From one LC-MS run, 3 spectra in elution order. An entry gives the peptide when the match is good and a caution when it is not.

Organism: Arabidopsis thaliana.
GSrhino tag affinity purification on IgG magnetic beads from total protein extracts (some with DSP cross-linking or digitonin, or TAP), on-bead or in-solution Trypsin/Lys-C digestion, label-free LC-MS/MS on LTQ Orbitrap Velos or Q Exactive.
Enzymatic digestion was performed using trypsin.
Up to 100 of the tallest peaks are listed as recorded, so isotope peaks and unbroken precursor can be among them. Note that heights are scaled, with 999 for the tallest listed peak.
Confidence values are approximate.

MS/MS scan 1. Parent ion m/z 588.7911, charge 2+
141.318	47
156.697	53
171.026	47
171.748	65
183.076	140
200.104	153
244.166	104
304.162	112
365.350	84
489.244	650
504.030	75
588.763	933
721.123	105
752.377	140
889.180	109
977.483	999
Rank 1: AQPQHQENPK (75%)
Assignments: y8 977.48; y8++ 489.24; b2 200.10; b2-NH3 183.08; y6 752.38; y2 244.17

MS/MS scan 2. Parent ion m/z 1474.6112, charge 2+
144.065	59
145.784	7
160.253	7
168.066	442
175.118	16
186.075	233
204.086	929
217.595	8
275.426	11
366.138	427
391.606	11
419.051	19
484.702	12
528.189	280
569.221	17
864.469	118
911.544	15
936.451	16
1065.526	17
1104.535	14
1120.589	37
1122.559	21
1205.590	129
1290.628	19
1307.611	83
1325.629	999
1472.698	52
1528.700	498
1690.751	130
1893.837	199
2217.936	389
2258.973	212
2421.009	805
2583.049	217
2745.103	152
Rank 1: unidentified

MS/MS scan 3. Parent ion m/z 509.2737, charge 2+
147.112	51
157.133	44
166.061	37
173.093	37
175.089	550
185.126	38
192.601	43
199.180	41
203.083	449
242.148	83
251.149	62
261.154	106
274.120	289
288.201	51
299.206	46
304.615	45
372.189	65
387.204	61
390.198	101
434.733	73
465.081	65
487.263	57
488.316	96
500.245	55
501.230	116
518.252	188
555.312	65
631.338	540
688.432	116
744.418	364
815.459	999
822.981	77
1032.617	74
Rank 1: none found